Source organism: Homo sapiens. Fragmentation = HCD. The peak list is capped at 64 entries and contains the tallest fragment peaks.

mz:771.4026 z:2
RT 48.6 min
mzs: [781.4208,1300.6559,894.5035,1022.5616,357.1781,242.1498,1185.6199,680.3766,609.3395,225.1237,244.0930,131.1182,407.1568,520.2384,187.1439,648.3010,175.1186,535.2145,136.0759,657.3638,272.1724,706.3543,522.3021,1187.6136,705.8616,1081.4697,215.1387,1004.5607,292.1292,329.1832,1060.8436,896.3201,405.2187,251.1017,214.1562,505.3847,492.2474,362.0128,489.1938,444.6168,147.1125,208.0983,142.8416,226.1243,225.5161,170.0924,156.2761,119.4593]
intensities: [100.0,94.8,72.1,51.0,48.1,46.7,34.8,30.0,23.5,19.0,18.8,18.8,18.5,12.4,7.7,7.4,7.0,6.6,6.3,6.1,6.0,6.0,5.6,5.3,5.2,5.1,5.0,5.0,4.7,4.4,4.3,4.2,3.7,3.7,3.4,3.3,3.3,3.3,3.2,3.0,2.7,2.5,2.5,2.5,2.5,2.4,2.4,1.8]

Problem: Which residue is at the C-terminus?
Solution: Arginine, written R.

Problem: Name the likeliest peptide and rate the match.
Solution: IQDYQITASSIFR
Probability correct: 99%

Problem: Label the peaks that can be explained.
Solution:
* 175.1186 = y1
* 522.3021 = y4
* 609.3395 = y5
* 680.3766 = y6
* 781.4208 = y7
* 894.5035 = y8
* 1022.5616 = y9
* 1185.6199 = y10
* 1300.6559 = y11
* 242.1498 = b2
* 357.1781 = b3
* 520.2384 = b4
* 648.3010 = b5
* 1004.5607 = y9-H2O
* 705.8616 = y12-H2O++
* 706.3543 = y12-NH3++
* 225.1237 = b2-NH3
* 214.1562 = a2
* 329.1832 = a3
* 492.2474 = a4
* 187.1439 = internal IT-CO
* 215.1387 = internal IT
* 244.0930 = internal QD
* 292.1292 = internal YQ
* 407.1568 = internal QDY
* 535.2145 = internal QDYQ
* 136.0759 = imm(Y)
* 226.1243 = b2-NH3 M+1

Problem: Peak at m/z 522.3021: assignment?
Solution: The ion observed at m/z 522.3021 is y4. It represents the last 4 residues (SIFR), charge 1+.